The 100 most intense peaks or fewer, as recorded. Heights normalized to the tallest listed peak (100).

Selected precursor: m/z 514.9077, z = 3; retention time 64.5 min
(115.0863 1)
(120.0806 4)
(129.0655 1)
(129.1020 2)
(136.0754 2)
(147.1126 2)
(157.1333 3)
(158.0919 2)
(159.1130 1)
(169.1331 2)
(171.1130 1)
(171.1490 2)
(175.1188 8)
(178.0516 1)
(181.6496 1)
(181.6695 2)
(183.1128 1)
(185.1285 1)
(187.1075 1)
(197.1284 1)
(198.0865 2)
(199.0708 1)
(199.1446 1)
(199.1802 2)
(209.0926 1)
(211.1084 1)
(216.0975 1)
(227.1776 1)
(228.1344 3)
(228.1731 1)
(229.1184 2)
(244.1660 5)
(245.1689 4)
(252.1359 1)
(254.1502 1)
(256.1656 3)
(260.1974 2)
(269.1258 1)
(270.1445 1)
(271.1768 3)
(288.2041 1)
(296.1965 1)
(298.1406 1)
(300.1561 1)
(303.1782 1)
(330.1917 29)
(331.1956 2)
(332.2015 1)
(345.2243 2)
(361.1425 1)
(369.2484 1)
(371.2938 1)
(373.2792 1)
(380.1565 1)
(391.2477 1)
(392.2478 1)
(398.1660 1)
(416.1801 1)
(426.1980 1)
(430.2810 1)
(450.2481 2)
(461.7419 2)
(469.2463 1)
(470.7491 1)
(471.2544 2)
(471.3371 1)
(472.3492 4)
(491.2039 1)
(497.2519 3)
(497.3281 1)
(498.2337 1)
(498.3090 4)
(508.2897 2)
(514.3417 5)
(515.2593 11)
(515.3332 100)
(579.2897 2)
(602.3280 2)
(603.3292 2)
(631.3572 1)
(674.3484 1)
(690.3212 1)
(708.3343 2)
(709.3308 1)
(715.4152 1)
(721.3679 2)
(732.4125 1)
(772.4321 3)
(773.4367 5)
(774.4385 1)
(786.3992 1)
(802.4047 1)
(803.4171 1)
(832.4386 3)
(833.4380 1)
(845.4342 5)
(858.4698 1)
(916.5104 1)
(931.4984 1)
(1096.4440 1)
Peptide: VVFTDGSEEEFQR
Assignment confidence: 99%
Elemental formula: C67H99N17O25
Calculated mass: 1541.6998 Da
Intensity explained: 8%
Backbone bonds with an ion: 6 of 12
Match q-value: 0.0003
Neutral mass: 1541.701 Da
Peak labels: y1 175.1188 | y2 303.1782 | y3 450.2481 | y4 579.2897 | y5 708.3343 | b2 199.1446 | y1-NH3 158.0919 | y5-H2O 690.3212 | a2 171.1490 | imm F 120.0806
Probable co-eluting peptide: AAIGLGDGVVR (2+, m/z 514.30): b3 256.1656 | y4 430.2810 | y6 602.3280 | y7 715.4152 | y8 772.4321

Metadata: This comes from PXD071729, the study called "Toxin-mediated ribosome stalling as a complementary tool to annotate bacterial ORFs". In terms of species, the sample is from Mycobacterium tuberculosis H37Rv. Digestion: trypsin. The mass spectrometer used for acquisition was Orbitrap Eclipse.